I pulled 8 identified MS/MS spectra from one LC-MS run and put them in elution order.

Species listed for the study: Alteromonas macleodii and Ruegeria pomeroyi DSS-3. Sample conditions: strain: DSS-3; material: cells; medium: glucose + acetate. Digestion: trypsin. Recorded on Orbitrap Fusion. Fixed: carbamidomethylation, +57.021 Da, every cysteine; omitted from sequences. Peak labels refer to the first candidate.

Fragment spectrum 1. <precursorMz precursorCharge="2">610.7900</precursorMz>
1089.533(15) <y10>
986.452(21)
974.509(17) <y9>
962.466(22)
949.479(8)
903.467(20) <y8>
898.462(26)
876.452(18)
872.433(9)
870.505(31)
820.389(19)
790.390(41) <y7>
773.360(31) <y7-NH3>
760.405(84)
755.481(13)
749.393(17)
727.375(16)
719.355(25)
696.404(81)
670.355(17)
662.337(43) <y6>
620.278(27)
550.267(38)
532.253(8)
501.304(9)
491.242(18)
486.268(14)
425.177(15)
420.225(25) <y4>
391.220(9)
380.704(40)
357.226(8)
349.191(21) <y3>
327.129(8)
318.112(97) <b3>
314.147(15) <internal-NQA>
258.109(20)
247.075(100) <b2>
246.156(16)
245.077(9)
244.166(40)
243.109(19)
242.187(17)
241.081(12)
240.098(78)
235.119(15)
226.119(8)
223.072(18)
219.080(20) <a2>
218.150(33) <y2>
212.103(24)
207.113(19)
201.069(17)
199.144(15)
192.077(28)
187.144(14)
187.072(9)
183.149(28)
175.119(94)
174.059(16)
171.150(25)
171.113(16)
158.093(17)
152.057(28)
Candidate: MDALQNQAMAK
ID confidence: almost certain, 99%
PTMs: none
Monoisotopic mass: 1219.5689 Da
Intensity explained: 29%

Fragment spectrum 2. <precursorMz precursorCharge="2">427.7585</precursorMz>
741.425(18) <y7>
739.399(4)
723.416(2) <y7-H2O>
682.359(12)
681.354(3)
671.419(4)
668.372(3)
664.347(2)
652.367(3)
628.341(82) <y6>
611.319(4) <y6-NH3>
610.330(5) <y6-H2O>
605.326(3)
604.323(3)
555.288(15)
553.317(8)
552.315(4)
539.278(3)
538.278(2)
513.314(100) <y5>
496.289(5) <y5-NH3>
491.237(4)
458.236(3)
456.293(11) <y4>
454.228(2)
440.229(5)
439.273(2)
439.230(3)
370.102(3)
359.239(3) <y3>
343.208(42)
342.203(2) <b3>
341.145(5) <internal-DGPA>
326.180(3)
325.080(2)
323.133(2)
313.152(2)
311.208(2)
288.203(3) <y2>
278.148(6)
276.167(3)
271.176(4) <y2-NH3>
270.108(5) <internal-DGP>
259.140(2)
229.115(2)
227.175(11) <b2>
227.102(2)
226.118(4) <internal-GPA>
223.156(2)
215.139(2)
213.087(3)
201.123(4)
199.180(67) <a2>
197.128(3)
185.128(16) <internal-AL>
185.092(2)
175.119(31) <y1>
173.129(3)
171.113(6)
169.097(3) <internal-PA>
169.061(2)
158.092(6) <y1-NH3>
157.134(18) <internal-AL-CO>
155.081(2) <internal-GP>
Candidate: LLDGPALR
ID confidence: almost certain, 99%
PTMs: none
Monoisotopic mass: 853.5022 Da
Intensity explained: 68%

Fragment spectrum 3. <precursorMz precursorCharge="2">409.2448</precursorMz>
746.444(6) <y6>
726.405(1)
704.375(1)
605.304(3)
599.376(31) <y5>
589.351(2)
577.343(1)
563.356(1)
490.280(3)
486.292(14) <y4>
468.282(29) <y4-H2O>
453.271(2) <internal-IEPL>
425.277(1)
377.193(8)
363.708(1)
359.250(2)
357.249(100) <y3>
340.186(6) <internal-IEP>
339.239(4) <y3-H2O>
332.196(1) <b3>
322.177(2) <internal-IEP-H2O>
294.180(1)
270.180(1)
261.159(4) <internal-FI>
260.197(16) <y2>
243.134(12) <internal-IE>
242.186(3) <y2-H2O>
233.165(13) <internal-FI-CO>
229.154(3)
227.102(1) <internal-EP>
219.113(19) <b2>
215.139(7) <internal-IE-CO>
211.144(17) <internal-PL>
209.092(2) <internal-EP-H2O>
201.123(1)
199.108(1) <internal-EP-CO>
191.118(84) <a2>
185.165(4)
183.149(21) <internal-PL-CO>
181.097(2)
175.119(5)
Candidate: AFIEPLK
ID confidence: almost certain, 99%
PTMs: none
Monoisotopic mass: 816.4745 Da
Intensity explained: 91%

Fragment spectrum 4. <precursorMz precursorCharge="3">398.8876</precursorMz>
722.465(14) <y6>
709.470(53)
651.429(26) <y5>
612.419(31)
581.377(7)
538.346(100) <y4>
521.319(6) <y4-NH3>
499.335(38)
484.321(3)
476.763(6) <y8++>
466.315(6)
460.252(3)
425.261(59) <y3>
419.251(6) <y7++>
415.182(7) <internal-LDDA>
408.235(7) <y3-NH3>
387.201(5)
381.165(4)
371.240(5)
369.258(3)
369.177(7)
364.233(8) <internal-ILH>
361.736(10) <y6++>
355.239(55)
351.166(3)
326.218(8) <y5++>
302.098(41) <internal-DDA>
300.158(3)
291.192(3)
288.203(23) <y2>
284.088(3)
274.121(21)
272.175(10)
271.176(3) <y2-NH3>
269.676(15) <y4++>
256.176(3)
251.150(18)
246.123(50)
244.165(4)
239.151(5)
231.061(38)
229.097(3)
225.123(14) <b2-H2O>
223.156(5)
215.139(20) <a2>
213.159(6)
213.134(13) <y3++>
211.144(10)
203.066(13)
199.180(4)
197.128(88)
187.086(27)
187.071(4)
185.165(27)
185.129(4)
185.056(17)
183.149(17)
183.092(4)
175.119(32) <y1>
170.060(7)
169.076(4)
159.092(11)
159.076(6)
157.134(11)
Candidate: ELDDAILHLR
ID confidence: almost certain, 99%
PTMs: none
Monoisotopic mass: 1193.6404 Da
Intensity explained: 39%
Another precursor seems to contribute: SWIVPLVRPK (3+, m/z 398.92): y2 244.165, b3 387.201, y4 499.335, y5 612.419, y6 709.470

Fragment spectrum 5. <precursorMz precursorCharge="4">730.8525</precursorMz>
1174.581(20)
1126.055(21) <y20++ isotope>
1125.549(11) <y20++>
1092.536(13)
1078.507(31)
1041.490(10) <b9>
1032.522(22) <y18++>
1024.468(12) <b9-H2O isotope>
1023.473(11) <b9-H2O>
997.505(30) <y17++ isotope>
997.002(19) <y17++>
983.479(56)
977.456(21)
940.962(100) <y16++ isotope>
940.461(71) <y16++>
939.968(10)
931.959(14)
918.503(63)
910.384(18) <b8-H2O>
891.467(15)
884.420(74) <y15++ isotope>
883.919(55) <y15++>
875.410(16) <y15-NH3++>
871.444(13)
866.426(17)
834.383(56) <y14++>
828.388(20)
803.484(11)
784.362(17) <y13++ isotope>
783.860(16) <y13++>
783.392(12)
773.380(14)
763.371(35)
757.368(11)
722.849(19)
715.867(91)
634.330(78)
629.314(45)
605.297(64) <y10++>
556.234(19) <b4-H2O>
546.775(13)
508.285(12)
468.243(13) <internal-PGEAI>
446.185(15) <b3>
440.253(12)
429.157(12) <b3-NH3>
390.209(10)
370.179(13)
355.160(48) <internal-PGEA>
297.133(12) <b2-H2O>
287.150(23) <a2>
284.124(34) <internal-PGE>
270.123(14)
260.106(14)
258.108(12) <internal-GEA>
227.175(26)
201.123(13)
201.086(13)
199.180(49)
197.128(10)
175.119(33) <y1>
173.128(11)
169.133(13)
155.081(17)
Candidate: QWMQPGEAIIVTNQDHEANSGPWRR
ID confidence: highly likely, 90%
PTMs: none
Monoisotopic mass: 2919.3835 Da
Intensity explained: 50%

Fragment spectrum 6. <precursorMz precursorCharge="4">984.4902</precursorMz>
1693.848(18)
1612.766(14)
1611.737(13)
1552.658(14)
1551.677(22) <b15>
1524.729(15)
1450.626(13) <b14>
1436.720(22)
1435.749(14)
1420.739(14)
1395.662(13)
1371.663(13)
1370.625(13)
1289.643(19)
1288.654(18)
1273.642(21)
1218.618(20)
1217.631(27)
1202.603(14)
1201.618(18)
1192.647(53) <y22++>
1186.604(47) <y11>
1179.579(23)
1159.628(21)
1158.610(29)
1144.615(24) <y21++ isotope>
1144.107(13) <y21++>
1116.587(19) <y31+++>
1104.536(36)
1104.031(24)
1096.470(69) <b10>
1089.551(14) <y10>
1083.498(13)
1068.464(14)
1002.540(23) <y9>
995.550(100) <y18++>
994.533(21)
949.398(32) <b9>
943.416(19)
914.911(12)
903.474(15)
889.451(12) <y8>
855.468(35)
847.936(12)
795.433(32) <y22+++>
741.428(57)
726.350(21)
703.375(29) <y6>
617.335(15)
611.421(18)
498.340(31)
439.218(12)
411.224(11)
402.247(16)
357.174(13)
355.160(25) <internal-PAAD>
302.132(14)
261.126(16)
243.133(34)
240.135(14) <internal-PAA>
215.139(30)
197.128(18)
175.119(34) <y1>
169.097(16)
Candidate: GSDGDRDFVFPAADTPPSLVLFTQSKPSLADSPESKR
ID confidence: highly likely, 90%
PTMs: none
Monoisotopic mass: 3933.9385 Da
Intensity explained: 39%

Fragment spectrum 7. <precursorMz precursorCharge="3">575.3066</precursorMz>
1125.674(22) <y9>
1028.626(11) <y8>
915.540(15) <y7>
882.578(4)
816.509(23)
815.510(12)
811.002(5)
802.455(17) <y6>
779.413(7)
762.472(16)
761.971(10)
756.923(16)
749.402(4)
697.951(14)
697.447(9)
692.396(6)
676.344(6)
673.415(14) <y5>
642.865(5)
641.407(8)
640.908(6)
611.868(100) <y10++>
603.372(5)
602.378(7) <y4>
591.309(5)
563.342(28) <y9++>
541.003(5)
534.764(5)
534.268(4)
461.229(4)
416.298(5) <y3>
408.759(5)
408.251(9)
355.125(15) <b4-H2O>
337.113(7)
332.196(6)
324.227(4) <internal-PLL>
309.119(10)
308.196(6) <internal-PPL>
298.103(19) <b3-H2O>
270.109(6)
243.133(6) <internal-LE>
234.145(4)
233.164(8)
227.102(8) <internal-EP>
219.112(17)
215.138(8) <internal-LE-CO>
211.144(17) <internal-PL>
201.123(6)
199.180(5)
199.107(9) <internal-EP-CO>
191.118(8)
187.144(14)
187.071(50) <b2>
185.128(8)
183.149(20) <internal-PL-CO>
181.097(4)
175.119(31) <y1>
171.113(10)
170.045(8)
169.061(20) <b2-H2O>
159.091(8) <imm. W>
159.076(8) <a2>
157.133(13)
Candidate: EGEGEPPLLEAWLKR
ID confidence: almost certain, 99%
PTMs: none
Monoisotopic mass: 1722.8941 Da
Intensity explained: 58%

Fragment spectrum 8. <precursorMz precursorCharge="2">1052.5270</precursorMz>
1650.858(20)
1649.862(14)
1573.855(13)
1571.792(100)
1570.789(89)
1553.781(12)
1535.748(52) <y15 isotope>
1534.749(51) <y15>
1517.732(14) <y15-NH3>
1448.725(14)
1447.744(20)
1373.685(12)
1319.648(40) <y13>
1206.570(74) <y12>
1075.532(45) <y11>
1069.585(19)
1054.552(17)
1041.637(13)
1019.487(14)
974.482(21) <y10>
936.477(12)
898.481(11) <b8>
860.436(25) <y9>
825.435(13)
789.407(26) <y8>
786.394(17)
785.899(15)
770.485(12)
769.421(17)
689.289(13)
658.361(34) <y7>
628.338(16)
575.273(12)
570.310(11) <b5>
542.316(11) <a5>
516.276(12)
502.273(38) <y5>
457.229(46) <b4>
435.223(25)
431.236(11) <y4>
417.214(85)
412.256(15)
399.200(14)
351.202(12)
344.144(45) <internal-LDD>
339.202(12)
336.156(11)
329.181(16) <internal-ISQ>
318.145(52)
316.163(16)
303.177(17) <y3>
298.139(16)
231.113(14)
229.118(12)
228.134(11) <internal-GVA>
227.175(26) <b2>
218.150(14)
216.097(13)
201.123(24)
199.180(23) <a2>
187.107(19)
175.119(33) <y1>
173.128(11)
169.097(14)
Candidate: ILDDISQLMTNAMGVAQGAR
ID confidence: almost certain, 99%
PTMs: none
Monoisotopic mass: 2103.0453 Da
Intensity explained: 44%
Another precursor seems to contribute: VSFTVPTGNFGDIFAGYIAK (2+, m/z 1052.54): b2 187.107, y2 218.150, b4 435.223, y7 769.421, y10 1054.552, y15 1570.789